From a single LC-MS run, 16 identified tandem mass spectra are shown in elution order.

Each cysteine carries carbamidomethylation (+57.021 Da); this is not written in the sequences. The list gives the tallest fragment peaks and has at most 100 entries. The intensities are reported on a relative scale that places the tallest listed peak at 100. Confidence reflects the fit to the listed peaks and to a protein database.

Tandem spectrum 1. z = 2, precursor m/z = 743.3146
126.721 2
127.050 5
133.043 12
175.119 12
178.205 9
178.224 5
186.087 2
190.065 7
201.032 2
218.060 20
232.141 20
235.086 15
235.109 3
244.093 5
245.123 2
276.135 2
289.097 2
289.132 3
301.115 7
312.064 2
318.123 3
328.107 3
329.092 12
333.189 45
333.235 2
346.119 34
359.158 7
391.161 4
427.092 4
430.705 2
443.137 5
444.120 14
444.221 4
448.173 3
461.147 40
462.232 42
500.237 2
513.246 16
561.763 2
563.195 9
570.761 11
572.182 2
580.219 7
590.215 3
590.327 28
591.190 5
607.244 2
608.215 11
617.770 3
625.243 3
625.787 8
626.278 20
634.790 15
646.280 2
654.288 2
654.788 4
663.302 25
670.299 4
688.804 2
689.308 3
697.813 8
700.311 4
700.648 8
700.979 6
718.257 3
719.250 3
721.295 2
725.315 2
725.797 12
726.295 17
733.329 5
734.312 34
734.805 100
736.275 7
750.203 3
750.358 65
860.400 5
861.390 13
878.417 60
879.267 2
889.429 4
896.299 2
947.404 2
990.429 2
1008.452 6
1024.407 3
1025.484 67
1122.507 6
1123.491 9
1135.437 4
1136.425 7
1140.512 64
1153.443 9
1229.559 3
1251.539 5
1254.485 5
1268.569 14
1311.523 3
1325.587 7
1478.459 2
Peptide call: CGQDFQCKETGR
Confidence in the match: very strong
Identified fragments: 133.043 -> a_1, 175.119 -> y_1, 186.087 -> internal-GQ, 190.065 -> a_2, 218.060 -> b_2, 232.141 -> y_2, 244.093 -> internal-QD, 276.135 -> internal-FQ, 289.097 -> internal-QC, 289.132 -> internal-CK, 301.115 -> internal-GQD, 318.123 -> a_3, 328.107 -> b_3-18, 329.092 -> b_3-17, 333.189 -> y_3, 346.119 -> b_3, 391.161 -> internal-QDF, 430.705 -> y_7-18(2+), 443.137 -> b_4-18, 444.120 -> b_4-17, 444.221 -> y_4-18, 461.147 -> b_4, 462.232 -> y_4, 513.246 -> y_8(2+), 570.761 -> y_9(2+), 580.219 -> a_5, 590.327 -> y_5, 591.190 -> b_5-17, 608.215 -> b_5, 625.787 -> y_10-18(2+), 626.278 -> y_10-17(2+), 634.790 -> y_10(2+), 654.788 -> y_11-17(2+), 663.302 -> y_11(2+), 718.257 -> b_6-18, 719.250 -> b_6-17, 733.329 -> y_6-17, 734.312 -> p-18(2+), 734.805 -> p-17(2+), 736.275 -> b_6, 750.358 -> y_6, 860.400 -> y_7-18, 861.390 -> y_7-17, 878.417 -> y_7, 896.299 -> b_7, 1008.452 -> y_8-17, 1024.407 -> b_8, 1025.484 -> y_8, 1122.507 -> y_9-18, 1123.491 -> y_9-17, 1135.437 -> b_9-18, 1136.425 -> b_9-17, 1140.512 -> y_9, 1153.443 -> b_9, 1251.539 -> y_10-17, 1254.485 -> b_10, 1268.569 -> y_10, 1311.523 -> b_11, 1325.587 -> y_11

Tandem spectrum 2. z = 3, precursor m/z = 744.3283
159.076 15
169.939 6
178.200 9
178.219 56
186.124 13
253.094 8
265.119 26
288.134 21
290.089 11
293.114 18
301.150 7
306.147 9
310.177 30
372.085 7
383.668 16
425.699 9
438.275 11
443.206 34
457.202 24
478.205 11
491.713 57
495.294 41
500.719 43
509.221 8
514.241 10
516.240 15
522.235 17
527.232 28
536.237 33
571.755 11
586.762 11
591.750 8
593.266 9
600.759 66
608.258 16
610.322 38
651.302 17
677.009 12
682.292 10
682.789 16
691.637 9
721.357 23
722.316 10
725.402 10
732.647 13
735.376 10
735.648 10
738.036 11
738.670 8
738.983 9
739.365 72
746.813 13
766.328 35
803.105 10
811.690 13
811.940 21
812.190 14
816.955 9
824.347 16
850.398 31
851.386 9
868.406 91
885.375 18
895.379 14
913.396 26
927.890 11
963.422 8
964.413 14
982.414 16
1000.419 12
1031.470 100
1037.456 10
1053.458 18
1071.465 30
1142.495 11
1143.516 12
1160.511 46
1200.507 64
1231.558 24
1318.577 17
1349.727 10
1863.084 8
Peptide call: GTFAHHDFSAEYEEDGKYK
Confidence in the match: very strong
Identified fragments: 159.076 -> b_2, 186.124 -> internal-GK, 253.094 -> internal-HD, 265.119 -> internal-EY-28, 288.134 -> b_3-18, 293.114 -> internal-EY, 301.150 -> internal-DGK, 306.147 -> b_3, 310.177 -> y_2, 383.668 -> b_7(2+), 425.699 -> y_7-18(2+), 438.275 -> y_3, 457.202 -> b_8(2+), 491.713 -> b_9-18(2+), 495.294 -> y_4, 500.719 -> b_9(2+), 514.241 -> b_5, 516.240 -> y_8(2+), 527.232 -> b_10-18(2+), 536.237 -> b_10(2+), 571.755 -> y_9-18(2+), 591.750 -> b_11-18(2+), 600.759 -> b_11(2+), 610.322 -> y_5, 651.302 -> b_6, 682.292 -> b_12(2+), 682.789 -> b_12(2+) 13C, 691.637 -> y_17(3+), 721.357 -> y_6-18, 739.365 -> y_6, 746.813 -> b_13(2+), 766.328 -> b_7, 850.398 -> y_7-18, 851.386 -> y_7-17, 868.406 -> y_7, 895.379 -> b_8-18, 913.396 -> b_8, 963.422 -> y_16(2+), 982.414 -> b_9-18, 1031.470 -> y_8, 1053.458 -> b_10-18, 1071.465 -> b_10, 1142.495 -> y_9-18, 1160.511 -> y_9, 1200.507 -> b_11, 1231.558 -> y_10, 1318.577 -> y_11

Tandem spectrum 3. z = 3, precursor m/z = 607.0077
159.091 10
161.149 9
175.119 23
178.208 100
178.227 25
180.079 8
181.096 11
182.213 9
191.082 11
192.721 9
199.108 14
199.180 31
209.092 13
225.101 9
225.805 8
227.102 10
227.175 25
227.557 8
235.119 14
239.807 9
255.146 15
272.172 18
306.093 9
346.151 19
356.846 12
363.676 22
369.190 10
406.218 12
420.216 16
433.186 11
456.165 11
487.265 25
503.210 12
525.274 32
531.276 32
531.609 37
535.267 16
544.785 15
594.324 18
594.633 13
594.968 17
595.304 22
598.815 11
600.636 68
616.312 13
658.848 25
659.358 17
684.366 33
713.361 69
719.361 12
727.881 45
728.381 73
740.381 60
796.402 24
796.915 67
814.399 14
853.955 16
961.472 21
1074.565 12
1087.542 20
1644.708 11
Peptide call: LLIYEVSKRPSGVSDR
Confidence in the match: strong
Identified fragments: 175.119 -> y_1, 199.180 -> a_2, 227.175 -> b_2, 544.785 -> y_10(2+), 594.324 -> y_11(2+), 658.848 -> y_12(2+), 740.381 -> y_13(2+), 796.915 -> y_14(2+)

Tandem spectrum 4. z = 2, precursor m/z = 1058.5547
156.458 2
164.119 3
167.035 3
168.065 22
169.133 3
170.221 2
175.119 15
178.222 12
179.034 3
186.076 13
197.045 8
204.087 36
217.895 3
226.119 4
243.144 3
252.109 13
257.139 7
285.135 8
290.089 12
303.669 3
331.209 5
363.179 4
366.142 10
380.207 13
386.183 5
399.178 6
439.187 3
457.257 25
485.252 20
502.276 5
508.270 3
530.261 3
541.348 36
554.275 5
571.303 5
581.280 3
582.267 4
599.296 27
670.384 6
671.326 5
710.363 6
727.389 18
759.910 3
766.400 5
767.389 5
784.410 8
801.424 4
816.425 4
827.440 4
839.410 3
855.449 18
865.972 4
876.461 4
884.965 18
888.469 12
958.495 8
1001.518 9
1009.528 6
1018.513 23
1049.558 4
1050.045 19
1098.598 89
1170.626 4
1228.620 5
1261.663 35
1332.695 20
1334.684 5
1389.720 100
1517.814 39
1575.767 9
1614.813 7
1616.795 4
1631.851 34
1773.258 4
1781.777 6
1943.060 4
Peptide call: VTFHNKGAYPLSMEPIGVR
Confidence in the match: very strong
Identified fragments: 175.119 -> y_1, 243.144 -> internal-NK, 252.109 -> internal-HN, 257.139 -> internal-FH-28, 285.135 -> internal-FH, 331.209 -> y_3, 380.207 -> internal-HNK, 386.183 -> internal-TFH, 399.178 -> internal-FHN, 457.257 -> a_4, 485.252 -> b_4, 541.348 -> y_5, 571.303 -> a_5, 581.280 -> b_5-18, 582.267 -> b_5-17, 599.296 -> b_5, 670.384 -> y_6, 710.363 -> b_6-17, 727.389 -> b_6, 766.400 -> b_7-18, 767.389 -> b_7-17, 784.410 -> b_7, 801.424 -> y_7, 816.425 -> y_15(2+), 855.449 -> b_8, 876.461 -> y_16-17(2+), 884.965 -> y_16(2+), 888.469 -> y_8, 958.495 -> y_17(2+), 1018.513 -> b_9, 1049.558 -> p-18(2+), 1050.045 -> p-17(2+), 1098.598 -> y_10, 1261.663 -> y_11, 1332.695 -> y_12, 1389.720 -> y_13, 1517.814 -> y_14, 1575.767 -> b_14, 1614.813 -> y_15-17, 1631.851 -> y_15

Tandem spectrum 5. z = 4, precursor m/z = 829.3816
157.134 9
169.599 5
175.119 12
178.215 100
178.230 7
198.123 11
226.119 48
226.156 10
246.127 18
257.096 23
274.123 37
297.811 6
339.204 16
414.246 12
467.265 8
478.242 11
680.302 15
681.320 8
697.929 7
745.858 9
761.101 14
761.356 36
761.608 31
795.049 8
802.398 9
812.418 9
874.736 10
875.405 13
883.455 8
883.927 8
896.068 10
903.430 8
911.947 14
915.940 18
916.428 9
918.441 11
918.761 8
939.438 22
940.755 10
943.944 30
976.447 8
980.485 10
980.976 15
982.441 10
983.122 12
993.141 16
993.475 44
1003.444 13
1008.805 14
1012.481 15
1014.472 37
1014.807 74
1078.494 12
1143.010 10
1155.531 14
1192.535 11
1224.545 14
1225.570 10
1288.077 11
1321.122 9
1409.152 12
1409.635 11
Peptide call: ICPQLQQYEMHGPEGLRVGYYDSDVM[Oxidation]GR
Confidence in the match: strong
Identified fragments: 175.119 -> y_1, 246.127 -> a_2, 274.123 -> b_2, 339.204 -> internal-PQL, 414.246 -> y_4-64, 467.265 -> internal-PQLQ, 478.242 -> y_4, 680.302 -> y_6, 761.101 -> y_26(4+), 761.356 -> y_26(4+) 13C, 761.608 -> y_26(4+) 13C2, 911.947 -> y_17-64(2+), 939.438 -> y_24(3+), 943.944 -> y_17(2+), 1012.481 -> y_18(2+), 1014.472 -> y_26(3+), 1014.807 -> y_26(3+) 13C, 1288.077 -> y_22(2+)

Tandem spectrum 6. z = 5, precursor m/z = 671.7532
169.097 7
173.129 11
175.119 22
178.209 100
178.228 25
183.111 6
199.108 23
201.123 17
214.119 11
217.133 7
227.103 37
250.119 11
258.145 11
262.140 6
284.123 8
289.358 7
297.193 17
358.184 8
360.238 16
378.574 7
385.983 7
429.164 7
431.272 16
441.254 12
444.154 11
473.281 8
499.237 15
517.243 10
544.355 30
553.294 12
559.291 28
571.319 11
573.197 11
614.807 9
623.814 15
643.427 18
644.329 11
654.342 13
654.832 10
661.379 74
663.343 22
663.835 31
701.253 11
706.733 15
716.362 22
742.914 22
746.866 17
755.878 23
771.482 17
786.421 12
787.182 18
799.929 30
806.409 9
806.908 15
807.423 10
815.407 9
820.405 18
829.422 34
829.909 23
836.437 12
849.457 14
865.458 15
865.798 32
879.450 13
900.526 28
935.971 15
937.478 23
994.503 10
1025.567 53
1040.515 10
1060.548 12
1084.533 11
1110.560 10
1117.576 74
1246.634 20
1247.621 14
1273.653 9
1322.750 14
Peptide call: EVKCPFPLRPDNGFVNYPAKPVLYYKDK
Confidence in the match: strong
Identified fragments: 201.123 -> a_2, 250.119 -> b_4-18(2+), 262.140 -> y_2, 297.193 -> internal-PAK, 441.254 -> y_11(3+), 499.237 -> b_4-18, 517.243 -> b_4, 553.294 -> y_4, 661.379 -> y_11(2+), 716.362 -> y_5, 742.914 -> y_12(2+), 746.866 -> b_13-18(2+), 755.878 -> b_13(2+), 799.929 -> y_13(2+), 820.405 -> b_14-18(2+), 829.422 -> b_14(2+), 849.457 -> y_14(2+), 865.458 -> y_22(3+), 865.798 -> y_22(3+) 13C, 935.971 -> b_16(2+), 1025.567 -> y_8, 1110.560 -> b_9-17

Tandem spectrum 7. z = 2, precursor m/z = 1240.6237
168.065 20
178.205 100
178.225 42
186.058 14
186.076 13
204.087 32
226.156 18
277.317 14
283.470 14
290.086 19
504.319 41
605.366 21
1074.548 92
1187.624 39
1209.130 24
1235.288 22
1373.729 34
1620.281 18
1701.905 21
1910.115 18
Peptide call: M[Oxidation]DYPKQTQVSVLPEGGETPLFK
Confidence in the match: strong
Identified fragments: 226.156 -> internal-PK, 504.319 -> y_4, 605.366 -> y_5, 1074.548 -> y_10, 1187.624 -> y_11, 1373.729 -> y_13, 1701.905 -> y_16

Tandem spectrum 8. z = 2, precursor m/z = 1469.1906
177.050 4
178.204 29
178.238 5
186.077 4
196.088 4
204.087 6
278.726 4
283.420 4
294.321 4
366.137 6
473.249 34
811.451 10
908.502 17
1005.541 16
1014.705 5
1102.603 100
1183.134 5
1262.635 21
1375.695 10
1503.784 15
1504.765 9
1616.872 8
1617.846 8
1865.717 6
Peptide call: WDPEVTCSM[Oxidation]AQIQLCPPPPQIPNSR
Confidence in the match: strong
Identified fragments: 473.249 -> y_4, 811.451 -> y_7, 908.502 -> y_8, 1005.541 -> y_9, 1102.603 -> y_10, 1262.635 -> y_11, 1503.784 -> y_13, 1616.872 -> y_14

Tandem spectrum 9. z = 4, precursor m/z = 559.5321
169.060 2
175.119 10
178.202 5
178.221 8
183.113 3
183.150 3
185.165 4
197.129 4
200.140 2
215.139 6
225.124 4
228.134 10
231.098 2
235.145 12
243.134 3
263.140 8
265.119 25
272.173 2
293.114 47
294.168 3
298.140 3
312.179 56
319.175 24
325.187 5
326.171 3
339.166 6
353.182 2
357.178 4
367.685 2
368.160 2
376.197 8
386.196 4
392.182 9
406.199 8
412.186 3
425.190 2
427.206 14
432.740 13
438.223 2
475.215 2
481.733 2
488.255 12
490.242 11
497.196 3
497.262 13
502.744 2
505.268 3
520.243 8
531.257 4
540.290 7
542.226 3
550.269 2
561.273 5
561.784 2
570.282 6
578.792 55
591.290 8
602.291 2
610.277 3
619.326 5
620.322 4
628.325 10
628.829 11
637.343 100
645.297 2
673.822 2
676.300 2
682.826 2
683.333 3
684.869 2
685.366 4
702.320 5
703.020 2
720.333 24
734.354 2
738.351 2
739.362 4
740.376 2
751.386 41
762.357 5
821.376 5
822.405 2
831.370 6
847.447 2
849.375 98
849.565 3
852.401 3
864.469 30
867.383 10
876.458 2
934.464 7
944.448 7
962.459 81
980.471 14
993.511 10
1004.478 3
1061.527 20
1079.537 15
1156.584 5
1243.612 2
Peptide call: EGAIHTEELVYELNPLDHR
Confidence in the match: very strong
Identified fragments: 169.060 -> b_2-18, 175.119 -> y_1, 200.140 -> internal-LN-28, 215.139 -> internal-EL-28, 225.124 -> internal-EL-18, 228.134 -> internal-LN, 231.098 -> internal-TE, 235.145 -> internal-VY-28, 243.134 -> internal-EL, 263.140 -> internal-VY, 265.119 -> internal-YE-28, 293.114 -> internal-YE, 294.168 -> y_2-18, 312.179 -> y_2, 319.175 -> y_5(2+), 325.187 -> internal-LNP, 326.171 -> internal-PLD, 339.166 -> internal-ELN-18, 353.182 -> b_4-18, 357.178 -> internal-ELN, 367.685 -> y_6-17(2+), 368.160 -> internal-HTE, 376.197 -> y_6(2+), 386.196 -> y_9(3+), 392.182 -> internal-VYE, 406.199 -> internal-YEL, 425.190 -> b_8-18(2+), 427.206 -> y_3, 432.740 -> y_7(2+), 481.733 -> b_9-18(2+), 488.255 -> y_8-18(2+), 490.242 -> b_5-18, 497.196 -> internal-HTEE, 497.262 -> y_8(2+), 505.268 -> internal-ELVY, 520.243 -> internal-YELN, 540.290 -> y_4, 570.282 -> y_9-17(2+), 578.792 -> y_9(2+), 591.290 -> b_6-18, 619.326 -> y_5-18, 620.322 -> y_5-17, 628.325 -> y_10(2+), 628.829 -> y_10(2+) 13C, 637.343 -> y_5, 684.869 -> y_11(2+), 685.366 -> y_11(2+) 13C, 720.333 -> b_7-18, 734.354 -> y_6-17, 738.351 -> b_7, 751.386 -> y_6, 847.447 -> y_7-17, 849.375 -> b_8-18, 864.469 -> y_7, 867.383 -> b_8, 980.471 -> b_9, 993.511 -> y_8, 1061.527 -> b_10-18, 1079.537 -> b_10, 1156.584 -> y_9

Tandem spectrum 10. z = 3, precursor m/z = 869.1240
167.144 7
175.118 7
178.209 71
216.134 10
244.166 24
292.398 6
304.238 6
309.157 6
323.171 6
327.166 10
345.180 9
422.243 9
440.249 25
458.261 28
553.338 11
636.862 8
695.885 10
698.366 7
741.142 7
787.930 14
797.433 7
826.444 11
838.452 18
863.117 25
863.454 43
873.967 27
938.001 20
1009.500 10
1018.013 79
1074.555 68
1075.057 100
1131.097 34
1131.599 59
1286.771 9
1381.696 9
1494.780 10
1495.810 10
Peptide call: ESKLICQATGFSPRQIEVSWLR
Confidence in the match: strong
Identified fragments: 175.118 -> y_1, 216.134 -> internal-SK, 327.166 -> b_3-18, 345.180 -> b_3, 440.249 -> b_4-18, 458.261 -> b_4, 553.338 -> b_5-18, 787.930 -> y_13(2+), 838.452 -> y_14(2+), 863.117 -> p-18(3+), 863.454 -> p-17(3+), 873.967 -> y_15(2+), 938.001 -> y_16(2+), 1009.500 -> y_17-17(2+), 1018.013 -> y_17(2+), 1074.555 -> y_18(2+), 1075.057 -> y_18(2+) 13C, 1131.097 -> y_19(2+), 1131.599 -> y_19(2+) 13C

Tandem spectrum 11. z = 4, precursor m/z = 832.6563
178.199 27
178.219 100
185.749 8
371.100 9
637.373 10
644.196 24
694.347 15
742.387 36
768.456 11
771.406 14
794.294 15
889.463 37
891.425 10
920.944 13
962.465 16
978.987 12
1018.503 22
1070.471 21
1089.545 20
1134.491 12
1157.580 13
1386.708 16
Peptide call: TDTSHHDQDHPTLNKITPSLAEFGFSLYR
Confidence in the match: strong
Identified fragments: 742.387 -> y_6, 794.294 -> b_7, 889.463 -> y_7, 920.944 -> b_16(2+), 962.465 -> b_17-18(2+), 1018.503 -> y_8, 1089.545 -> y_9, 1386.708 -> y_12

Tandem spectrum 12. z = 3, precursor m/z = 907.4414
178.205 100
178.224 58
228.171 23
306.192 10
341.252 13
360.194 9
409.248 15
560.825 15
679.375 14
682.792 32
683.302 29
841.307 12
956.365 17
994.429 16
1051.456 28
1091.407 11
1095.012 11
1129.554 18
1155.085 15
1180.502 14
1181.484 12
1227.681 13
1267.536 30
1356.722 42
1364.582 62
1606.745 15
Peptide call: VKLVFQHFDLEPSEGCFYDYVK
Confidence in the match: strong
Identified fragments: 228.171 -> b_2, 341.252 -> b_3, 409.248 -> y_3, 682.792 -> y_11(2+), 994.429 -> y_7, 1051.456 -> y_8, 1180.502 -> y_9, 1227.681 -> b_10, 1267.536 -> y_10, 1356.722 -> b_11, 1364.582 -> y_11

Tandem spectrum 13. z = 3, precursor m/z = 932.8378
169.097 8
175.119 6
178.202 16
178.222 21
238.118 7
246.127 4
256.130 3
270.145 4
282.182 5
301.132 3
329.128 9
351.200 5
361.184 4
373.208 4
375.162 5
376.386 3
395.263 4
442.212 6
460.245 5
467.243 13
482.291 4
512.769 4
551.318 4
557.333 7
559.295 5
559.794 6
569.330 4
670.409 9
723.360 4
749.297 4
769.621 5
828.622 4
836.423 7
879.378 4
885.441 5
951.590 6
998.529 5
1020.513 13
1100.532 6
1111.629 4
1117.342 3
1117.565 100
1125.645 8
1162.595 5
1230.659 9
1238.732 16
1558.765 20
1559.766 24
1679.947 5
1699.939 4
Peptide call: LSSPAIITDKVIPACLPSPNYVVADR
Confidence in the match: strong
Identified fragments: 169.097 -> internal-PA, 175.119 -> y_1, 238.118 -> internal-SPA-18, 256.130 -> internal-SPA, 270.145 -> b_3-18, 282.182 -> internal-PAI, 329.128 -> internal-PAC, 361.184 -> y_3, 395.263 -> internal-PAII, 442.212 -> internal-IPAC, 460.245 -> y_4, 467.243 -> y_8(2+), 551.318 -> b_6-18, 559.295 -> y_10(2+), 559.794 -> y_10(2+) 13C, 569.330 -> b_6, 836.423 -> y_7, 998.529 -> y_18-18(2+), 1020.513 -> y_9, 1100.532 -> y_10-17, 1117.565 -> y_10, 1125.645 -> b_11, 1230.659 -> y_11, 1238.732 -> b_12, 1558.765 -> y_14, 1559.766 -> y_14 13C, 1679.947 -> b_16

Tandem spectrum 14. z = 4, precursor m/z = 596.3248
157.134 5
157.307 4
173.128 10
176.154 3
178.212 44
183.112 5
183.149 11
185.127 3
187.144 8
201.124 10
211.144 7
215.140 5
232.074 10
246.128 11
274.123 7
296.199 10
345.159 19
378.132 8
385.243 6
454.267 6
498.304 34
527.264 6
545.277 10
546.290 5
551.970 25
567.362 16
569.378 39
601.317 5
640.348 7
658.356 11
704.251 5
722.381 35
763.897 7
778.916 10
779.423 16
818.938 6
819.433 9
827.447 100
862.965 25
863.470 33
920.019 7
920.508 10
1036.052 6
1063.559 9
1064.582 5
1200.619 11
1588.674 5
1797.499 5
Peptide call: VTLACLAPLSGVHFQLWRGEK
Confidence in the match: strong
Identified fragments: 157.134 -> internal-LA-28, 173.128 -> a_2, 183.112 -> b_2-18, 183.149 -> internal-PL-28, 185.127 -> internal-LA, 187.144 -> internal-TL-28, 201.124 -> b_2, 211.144 -> internal-PL, 215.140 -> internal-TL, 232.074 -> internal-AC, 246.128 -> internal-CL-28, 274.123 -> internal-CL, 296.199 -> b_3-18, 345.159 -> internal-LAC, 385.243 -> b_4, 454.267 -> internal-PLSGV, 527.264 -> b_5-18, 545.277 -> b_5, 551.970 -> y_14(3+), 640.348 -> b_6-18, 658.356 -> b_6, 722.381 -> y_12(2+), 778.916 -> y_13(2+), 779.423 -> y_13(2+) 13C, 818.938 -> y_14-17(2+), 819.433 -> y_14-17(2+) 13C, 827.447 -> y_14(2+), 862.965 -> y_15(2+), 863.470 -> y_15(2+) 13C, 1063.559 -> y_8, 1200.619 -> y_9

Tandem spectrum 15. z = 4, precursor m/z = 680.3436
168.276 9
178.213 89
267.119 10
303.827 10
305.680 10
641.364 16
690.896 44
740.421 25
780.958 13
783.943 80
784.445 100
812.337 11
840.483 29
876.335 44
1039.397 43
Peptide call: RM[Oxidation]PCAEDYLSVVLNRLCVLHEK
Confidence in the match: strong
Identified fragments: 641.364 -> y_10(2+), 690.896 -> y_11(2+), 740.421 -> y_12(2+), 783.943 -> y_13(2+), 784.445 -> y_13(2+) 13C, 812.337 -> b_7-64, 840.483 -> y_14(2+), 876.335 -> b_7, 1039.397 -> b_8

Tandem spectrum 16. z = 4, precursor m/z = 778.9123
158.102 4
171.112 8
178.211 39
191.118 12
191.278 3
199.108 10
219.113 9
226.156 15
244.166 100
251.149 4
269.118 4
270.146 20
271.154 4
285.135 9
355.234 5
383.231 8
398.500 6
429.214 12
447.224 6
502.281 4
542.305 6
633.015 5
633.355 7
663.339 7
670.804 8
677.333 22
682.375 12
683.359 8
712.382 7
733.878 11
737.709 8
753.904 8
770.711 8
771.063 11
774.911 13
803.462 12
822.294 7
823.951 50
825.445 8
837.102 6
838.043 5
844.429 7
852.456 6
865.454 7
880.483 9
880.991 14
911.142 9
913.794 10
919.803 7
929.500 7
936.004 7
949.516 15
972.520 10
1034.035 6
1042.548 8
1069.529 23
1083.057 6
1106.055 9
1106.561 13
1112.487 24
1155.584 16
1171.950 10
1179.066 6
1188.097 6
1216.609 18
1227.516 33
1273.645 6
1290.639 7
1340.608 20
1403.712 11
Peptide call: TPALHFTSVDFHLPSREFQVPTFTIPK
Confidence in the match: strong
Identified fragments: 171.112 -> a_2, 199.108 -> b_2, 226.156 -> y_2-18, 244.166 -> y_2, 270.146 -> b_3, 355.234 -> a_4, 383.231 -> b_4, 447.224 -> internal-PTFT, 502.281 -> b_5-18, 633.015 -> y_16(3+), 633.355 -> y_16(3+) 13C, 677.333 -> b_12(2+), 733.878 -> b_13(2+), 737.709 -> b_19(3+), 803.462 -> y_7, 823.951 -> y_14(2+), 880.483 -> y_15(2+), 880.991 -> y_15(2+) 13C, 1069.529 -> b_10, 1106.055 -> b_19(2+), 1106.561 -> b_19(2+) 13C, 1155.584 -> b_20(2+), 1216.609 -> b_11

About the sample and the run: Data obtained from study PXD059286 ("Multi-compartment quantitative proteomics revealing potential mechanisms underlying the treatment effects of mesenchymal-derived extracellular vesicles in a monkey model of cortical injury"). The sample under study is from Macaca mulatta. Sample conditions: material: depleted plasma; health: cortical injury of primary motor cortex; time: 14 days after injury (before second infusion). Proteolysis was carried out with trypsin. Fragmentation was carried out by HCD, with Orbitrap Fusion Lumos as the instrument.